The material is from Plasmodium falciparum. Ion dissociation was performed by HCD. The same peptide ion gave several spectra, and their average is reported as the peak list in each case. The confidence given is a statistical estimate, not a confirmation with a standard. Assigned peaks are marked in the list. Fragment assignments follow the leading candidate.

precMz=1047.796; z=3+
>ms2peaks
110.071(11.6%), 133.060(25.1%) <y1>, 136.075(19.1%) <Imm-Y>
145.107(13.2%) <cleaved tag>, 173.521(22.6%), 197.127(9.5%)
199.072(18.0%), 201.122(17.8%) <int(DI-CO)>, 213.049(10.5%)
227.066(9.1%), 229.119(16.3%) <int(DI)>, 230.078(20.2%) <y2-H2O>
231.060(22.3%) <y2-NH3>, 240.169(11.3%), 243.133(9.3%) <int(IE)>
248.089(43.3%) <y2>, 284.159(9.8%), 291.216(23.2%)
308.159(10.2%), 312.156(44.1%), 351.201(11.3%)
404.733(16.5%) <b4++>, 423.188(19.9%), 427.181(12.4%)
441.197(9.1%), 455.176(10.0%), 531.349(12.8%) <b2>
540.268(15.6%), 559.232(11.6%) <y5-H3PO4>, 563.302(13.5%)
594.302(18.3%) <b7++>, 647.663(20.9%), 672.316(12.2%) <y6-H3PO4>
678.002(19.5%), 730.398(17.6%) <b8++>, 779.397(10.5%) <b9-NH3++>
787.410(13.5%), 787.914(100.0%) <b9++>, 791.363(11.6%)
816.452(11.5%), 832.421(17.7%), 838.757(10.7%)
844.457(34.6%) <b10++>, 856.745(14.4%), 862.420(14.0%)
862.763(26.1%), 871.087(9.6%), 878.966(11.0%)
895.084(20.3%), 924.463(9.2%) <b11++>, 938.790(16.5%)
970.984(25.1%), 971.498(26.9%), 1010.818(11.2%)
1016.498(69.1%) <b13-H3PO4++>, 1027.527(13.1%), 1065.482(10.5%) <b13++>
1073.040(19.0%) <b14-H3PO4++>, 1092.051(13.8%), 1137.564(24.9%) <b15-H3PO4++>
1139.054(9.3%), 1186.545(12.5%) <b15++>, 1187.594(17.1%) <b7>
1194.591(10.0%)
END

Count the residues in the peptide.
Residue count: 21.

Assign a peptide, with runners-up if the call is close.
[iTRAQ4plex]-NK[iTRAQ4plex]YNTYDK[iTRAQ4plex]DIC[Carbamidomethyl]S[Phospho]DIELT[Phospho]DIDN
Match probability: 0.99
Other possibilities: none found

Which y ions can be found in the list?
y1 and y2.

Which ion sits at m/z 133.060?
Ion y1 is the peak at m/z 133.060: the last residue (N), charge 1+.

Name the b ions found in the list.
b2, b4, b7, b8, b9, b10, b11, b13 and b15.